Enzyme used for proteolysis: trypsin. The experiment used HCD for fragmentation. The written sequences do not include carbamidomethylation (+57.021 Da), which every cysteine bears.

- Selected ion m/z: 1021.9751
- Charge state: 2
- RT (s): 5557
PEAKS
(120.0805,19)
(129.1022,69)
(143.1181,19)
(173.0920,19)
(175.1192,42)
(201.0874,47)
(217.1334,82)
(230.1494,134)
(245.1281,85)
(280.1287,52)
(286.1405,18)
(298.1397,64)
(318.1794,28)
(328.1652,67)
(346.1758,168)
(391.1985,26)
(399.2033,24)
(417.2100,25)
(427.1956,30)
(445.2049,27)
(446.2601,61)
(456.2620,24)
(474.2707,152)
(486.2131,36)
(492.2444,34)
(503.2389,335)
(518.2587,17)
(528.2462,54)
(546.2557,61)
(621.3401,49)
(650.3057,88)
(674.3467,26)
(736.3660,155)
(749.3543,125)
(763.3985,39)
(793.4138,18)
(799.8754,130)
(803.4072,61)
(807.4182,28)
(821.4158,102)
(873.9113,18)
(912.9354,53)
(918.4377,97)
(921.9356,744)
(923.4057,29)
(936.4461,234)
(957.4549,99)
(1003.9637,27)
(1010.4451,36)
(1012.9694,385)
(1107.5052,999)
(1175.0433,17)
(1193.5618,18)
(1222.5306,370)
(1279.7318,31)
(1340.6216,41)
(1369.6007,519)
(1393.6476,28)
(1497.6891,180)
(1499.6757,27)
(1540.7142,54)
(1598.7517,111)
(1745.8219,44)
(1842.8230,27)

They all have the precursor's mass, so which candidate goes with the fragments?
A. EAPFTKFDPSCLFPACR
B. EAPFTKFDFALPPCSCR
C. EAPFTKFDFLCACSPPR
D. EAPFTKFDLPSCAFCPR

Answer: A
Per candidate, the matched b and y ions number 24 for A, 18 for B, 19 for C and 20 for D.

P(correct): 99%
Peaks accounted for:
175.1192 → y1
503.2389 → y4
650.3057 → y5
763.3985 → y6
1010.4451 → y8
1107.5052 → y9
1222.5306 → y10
1369.6007 → y11
1497.6891 → y12
749.3543 → y12(2+)
1598.7517 → y13
799.8754 → y13(2+)
1745.8219 → y14
921.9356 → y15(2+)
957.4549 → y16(2+)
201.0874 → b2
298.1397 → b3
445.2049 → b4
546.2557 → b5
674.3467 → b6
821.4158 → b7
936.4461 → b8
1393.6476 → b12
1540.7142 → b13
486.2131 → y4-NH3
912.9354 → y15-H2O(2+)
280.1287 → b3-H2O
427.1956 → b4-H2O
528.2462 → b5-H2O
803.4072 → b7-H2O
918.4377 → b8-H2O
173.0920 → a2
417.2100 → a4
518.2587 → a5
1012.9694 → prec-H2O(2+)
217.1334 → PF-CO internal
230.1494 → TK internal
245.1281 → PF internal
328.1652 → PFT-H2O internal
346.1758 → PFT internal
391.1985 → KFD internal
474.2707 → PFTK internal
492.2444 → TKFD internal
621.3401 → PFTKF internal
736.3660 → PFTKFD internal
120.0805 → immonium F